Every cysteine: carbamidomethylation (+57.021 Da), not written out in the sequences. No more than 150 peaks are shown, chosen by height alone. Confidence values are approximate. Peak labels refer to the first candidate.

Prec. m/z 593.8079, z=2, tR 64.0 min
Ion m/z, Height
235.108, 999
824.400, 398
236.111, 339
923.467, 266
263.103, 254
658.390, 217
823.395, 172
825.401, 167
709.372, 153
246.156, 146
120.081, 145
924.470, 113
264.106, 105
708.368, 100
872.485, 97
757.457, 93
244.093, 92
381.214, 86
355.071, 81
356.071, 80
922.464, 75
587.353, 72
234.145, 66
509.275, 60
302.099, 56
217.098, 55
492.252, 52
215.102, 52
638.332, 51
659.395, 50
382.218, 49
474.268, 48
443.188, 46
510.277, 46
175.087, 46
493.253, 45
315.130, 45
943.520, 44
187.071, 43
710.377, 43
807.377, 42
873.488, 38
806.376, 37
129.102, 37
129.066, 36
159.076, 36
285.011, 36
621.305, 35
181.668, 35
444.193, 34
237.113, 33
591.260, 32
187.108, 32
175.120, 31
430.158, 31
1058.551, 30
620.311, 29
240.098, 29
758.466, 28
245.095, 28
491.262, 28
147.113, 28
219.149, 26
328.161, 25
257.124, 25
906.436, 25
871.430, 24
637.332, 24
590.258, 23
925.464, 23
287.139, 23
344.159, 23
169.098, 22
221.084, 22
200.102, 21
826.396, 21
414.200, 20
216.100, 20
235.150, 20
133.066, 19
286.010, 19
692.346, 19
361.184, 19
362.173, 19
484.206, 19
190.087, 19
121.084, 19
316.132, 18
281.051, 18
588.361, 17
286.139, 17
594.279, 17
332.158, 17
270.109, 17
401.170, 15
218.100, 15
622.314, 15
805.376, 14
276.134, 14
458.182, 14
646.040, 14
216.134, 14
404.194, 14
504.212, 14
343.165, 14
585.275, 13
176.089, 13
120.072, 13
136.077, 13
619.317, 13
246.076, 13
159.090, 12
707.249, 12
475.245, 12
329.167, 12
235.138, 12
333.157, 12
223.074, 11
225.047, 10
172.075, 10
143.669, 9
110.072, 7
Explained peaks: 175.120 -> y1 +R, 246.156 -> y2 +A, 361.184 -> y3 +D, 474.268 -> y4 +I, 587.353 -> y5 +I, 658.390 -> y6 +A, 757.457 -> y7 +V, 872.485 -> y8 +D, 943.520 -> y9 +A, 1058.551 -> y10 +D, 129.066 -> b2 +GA, 244.093 -> b3 +D, 315.130 -> b4 +A, 430.158 -> b5 +D, 344.159 -> y3-NH3, 216.100 -> a3, 245.095 -> b3+i, 316.132 -> b4+i, 588.361 -> y5+i, 659.395 -> y6+i, 758.466 -> y7+i, 873.488 -> y8+i
Proposed peptide: GADADVAIIDAR (prob. 99%)
Modifications: none; Monoisotopic mass: 1185.5990 Da; Share of listed intensity explained: 18%; Cleavages seen: 10 of 11; Source protein: Probable transcriptional regulatory protein (Rv2884, I6X5M3); Position in protein: 58-69; Residues whose order the peaks leave open: G1-A2
Probably co-isolated: DFVDAQQFSK (2+, m/z 592.78): 147.113 -> y1, 234.145 -> y2, 263.103 -> b2, 362.173 -> b3, 381.214 -> y3, 509.275 -> y4, 637.332 -> y5, 708.368 -> y6, 823.395 -> y7, 922.464 -> y8

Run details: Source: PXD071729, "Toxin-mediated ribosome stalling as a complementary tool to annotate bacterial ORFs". The specimen is from Mycobacterium tuberculosis H37Rv. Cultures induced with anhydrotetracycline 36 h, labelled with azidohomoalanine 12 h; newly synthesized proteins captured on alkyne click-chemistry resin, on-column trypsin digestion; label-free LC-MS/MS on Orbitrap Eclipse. Digested with trypsin. The spectra were recorded on Orbitrap Eclipse.